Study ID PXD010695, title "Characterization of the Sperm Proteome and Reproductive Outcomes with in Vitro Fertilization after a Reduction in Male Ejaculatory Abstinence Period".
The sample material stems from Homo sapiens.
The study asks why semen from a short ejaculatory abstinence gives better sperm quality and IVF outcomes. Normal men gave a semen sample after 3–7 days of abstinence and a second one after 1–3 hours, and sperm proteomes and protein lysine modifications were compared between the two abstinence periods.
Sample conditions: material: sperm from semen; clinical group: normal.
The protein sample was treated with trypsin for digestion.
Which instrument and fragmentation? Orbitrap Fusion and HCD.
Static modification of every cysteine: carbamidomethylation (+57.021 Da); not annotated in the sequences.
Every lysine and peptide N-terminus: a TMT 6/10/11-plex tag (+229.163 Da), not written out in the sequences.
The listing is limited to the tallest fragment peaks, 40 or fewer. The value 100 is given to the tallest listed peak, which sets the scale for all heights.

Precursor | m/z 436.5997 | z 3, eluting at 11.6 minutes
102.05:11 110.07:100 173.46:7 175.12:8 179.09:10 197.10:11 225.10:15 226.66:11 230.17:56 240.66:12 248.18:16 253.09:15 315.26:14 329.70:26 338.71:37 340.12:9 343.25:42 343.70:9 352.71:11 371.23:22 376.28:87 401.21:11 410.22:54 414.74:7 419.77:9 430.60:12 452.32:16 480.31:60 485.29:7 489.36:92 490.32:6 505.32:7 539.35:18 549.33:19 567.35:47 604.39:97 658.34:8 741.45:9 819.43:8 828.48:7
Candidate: LHSHDIK [very high, 99%]
Modified residues: only the fixed ones; Theoretical neutral mass: 1306.7763 Da; Precursor error: +0.7 ppm; Matched intensity: 84%; Backbone bonds with an ion: 6 of 6; From protein: Stromal cell-derived factor 2-like protein 1 (SDF2L1, Q9HCN8); Residues: 53-59; Taxon: Homo sapiens; Order not fixed by the main ion series: none
Peak assignments: 376.28 [y1 +K], 489.36 [y2 +I], 604.39 [y3 +D], 741.45 [y4 +H], 371.23 [y4++], 828.48 [y5 +S], 414.74 [y5++], 343.25 [b1 +L], 480.31 [b2 +H], 240.66 [b2++], 567.35 [b3 +S], 352.71 [b4++ +H], 819.43 [b5 +D], 410.22 [b5++], 549.33 [b3-H2O], 343.70 [b4-H2O++], 401.21 [b5-H2O++], 315.26 [a1], 452.32 [a2], 539.35 [a3], 430.60 [prec-H2O+++], 197.10 [int HS-CO], 225.10 [int HS], 253.09 [int HD], 340.12 [int SHD], 110.07 [imm(H)], 230.17 [whole tag]